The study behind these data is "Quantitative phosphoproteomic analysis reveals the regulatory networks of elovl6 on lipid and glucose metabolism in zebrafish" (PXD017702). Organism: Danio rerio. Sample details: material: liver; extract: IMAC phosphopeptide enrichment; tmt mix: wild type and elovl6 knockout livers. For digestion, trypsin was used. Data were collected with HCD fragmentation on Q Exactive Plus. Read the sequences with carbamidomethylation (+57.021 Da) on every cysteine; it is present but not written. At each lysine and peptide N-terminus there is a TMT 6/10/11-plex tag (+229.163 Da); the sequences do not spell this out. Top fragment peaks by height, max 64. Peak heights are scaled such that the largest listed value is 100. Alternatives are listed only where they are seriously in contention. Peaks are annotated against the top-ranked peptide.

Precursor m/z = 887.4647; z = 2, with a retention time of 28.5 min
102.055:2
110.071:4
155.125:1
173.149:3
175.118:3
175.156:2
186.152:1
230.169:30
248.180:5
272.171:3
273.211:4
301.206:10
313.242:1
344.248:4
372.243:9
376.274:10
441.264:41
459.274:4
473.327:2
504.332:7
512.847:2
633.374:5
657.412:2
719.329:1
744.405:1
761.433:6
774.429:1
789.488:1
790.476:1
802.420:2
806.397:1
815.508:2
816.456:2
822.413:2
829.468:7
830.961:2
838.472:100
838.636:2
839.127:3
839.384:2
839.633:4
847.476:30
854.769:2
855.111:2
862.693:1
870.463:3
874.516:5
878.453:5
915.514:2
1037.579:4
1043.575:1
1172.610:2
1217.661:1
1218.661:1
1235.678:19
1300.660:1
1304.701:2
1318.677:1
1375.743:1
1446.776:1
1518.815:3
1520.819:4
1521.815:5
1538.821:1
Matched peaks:
mz,ion
376.274,y1
504.332,y2
633.374,y3
761.433,y4
874.516,y5
1037.579,y6
1235.678,y8
301.206,b1
372.243,b2
744.405,y4-NH3
1217.661,y8-H2O
1218.661,y8-NH3
1304.701,y9-H3PO4
1375.743,y10-H3PO4
441.264,b3-H3PO4
719.329,b5-H2O
802.420,b6-H3PO4
915.514,b7-H3PO4
1043.575,b8-H3PO4
1172.610,b9-H3PO4
1300.660,b10-H3PO4
273.211,a1
344.248,a2
838.472,precursor-H3PO4++
878.453,precursor-H2O++
102.055,immonium E
230.169,intact tag
Candidates, best first:
1. AAS(ph)PTYIQEQK [99%]
Modifications: phosphorylation on S3 | Precursor error: +1.9 ppm | Share of listed intensity explained: 70% | Cleavages seen: 9 of 10 | Organism: Danio rerio | Precursor neutral mass: 1772.915 Da | Stretches of unproven order: P4-T5